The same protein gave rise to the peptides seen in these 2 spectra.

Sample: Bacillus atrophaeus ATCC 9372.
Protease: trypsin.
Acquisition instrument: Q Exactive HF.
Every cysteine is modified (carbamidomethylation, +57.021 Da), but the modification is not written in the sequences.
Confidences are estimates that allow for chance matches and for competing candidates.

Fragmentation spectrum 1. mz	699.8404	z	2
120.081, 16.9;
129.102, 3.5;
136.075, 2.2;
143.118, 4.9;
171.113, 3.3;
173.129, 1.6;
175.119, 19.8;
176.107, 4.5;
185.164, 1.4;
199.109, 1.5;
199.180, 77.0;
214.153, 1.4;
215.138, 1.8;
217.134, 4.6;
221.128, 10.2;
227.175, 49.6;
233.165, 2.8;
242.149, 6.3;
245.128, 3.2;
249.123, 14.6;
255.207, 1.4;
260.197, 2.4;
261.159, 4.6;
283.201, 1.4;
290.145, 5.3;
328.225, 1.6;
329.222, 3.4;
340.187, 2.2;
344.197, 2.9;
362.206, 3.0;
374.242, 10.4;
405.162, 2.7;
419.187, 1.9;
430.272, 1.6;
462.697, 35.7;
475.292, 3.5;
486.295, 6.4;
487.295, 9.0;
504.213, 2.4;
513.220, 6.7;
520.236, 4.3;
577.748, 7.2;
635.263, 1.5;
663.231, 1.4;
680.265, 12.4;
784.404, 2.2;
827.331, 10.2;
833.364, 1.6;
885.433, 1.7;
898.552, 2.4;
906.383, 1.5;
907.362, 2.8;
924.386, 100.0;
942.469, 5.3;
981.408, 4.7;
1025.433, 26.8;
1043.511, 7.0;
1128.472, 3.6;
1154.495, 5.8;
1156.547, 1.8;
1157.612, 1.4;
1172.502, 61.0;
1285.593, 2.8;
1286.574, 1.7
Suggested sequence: IIFTPFCTEDR, secure
Matched peaks:
- 120.08: imm(F)
- 171.11: internal TP-CO
- 175.12: y1
- 199.11: internal TP
- 199.18: a2
- 217.13: internal PF-CO
- 221.13: internal FT-CO
- 227.18: b2
- 233.17: internal IF-CO
- 245.13: internal PF
- 249.12: internal FT
- 261.16: internal IF
- 290.15: y2
- 344.20: internal IFT-H2O
- 362.21: internal IFT
- 374.24: b3
- 405.16: y6-H2O^2
- 419.19: y3
- 462.70: y7^2
- 475.29: b4
- 504.21: y8-H2O^2
- 513.22: y8^2
- 520.24: y4
- 577.75: y9-H2O^2
- 680.27: y5
- 827.33: y6
- 906.38: y7-H2O
- 907.36: y7-NH3
- 924.39: y7
- 1025.43: y8
- 1154.50: y9-H2O
- 1172.50: y9
- 1285.59: y10

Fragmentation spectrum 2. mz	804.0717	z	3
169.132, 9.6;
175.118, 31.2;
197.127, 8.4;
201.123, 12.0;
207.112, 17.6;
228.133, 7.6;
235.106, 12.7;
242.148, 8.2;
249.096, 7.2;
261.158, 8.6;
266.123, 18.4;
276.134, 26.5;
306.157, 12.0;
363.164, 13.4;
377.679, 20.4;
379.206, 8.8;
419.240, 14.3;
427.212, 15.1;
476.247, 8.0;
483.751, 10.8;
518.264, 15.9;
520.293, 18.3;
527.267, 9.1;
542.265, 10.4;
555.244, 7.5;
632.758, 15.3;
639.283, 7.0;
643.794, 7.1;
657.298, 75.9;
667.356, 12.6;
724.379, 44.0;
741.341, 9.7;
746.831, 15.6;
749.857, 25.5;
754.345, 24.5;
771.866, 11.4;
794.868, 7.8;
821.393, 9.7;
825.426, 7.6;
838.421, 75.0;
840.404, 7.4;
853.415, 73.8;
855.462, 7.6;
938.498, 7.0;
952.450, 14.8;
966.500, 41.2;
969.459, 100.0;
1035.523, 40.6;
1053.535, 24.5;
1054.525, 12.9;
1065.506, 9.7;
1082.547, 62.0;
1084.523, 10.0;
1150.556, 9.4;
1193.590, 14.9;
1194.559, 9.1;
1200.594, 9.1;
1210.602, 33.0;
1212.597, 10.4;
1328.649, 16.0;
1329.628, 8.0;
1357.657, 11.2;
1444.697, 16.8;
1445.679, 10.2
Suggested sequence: HQIYDPVLSFQLMNGFTLMR, secure
Matched peaks:
- 169.13: internal PV-CO
- 175.12: y1
- 197.13: internal PV
- 201.12: internal LS
- 207.11: internal SF-CO
- 235.11: internal SF
- 242.15: internal QI
- 249.10: b2-NH3
- 266.12: b2
- 276.13: internal FQ
- 306.16: y2
- 363.16: internal SFQ
- 377.68: b6^2
- 379.21: b3
- 419.24: y3
- 427.21: b7^2
- 476.25: internal LSFQ
- 483.75: b8^2
- 518.26: b9-H2O^2
- 520.29: y4
- 527.27: b9^2
- 542.27: b4
- 639.28: b5-H2O
- 657.30: b5
- 667.36: y5
- 724.38: y6
- 754.35: b6
- 821.39: y7-NH3
- 825.43: a7
- 838.42: y7
- 853.42: b7
- 938.50: a8
- 966.50: b8
- 969.46: y8
- 1035.52: b9-H2O
- 1053.54: b9
- 1065.51: y9-NH3
- 1082.55: y9
- 1193.59: y10-NH3
- 1200.59: b10
- 1210.60: y10
- 1328.65: b11
- 1357.66: y11
- 1444.70: y12

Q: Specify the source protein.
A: Amidohydrolase (BATR1942_02220, A0ABN3Z6H7).

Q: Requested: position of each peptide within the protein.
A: HQIYDPVLSFQLMNGFTLMR (169-188), IIFTPFCTEDR (397-407).

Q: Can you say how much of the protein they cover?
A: The peptides include 31 of the 512 residues of the protein (6%).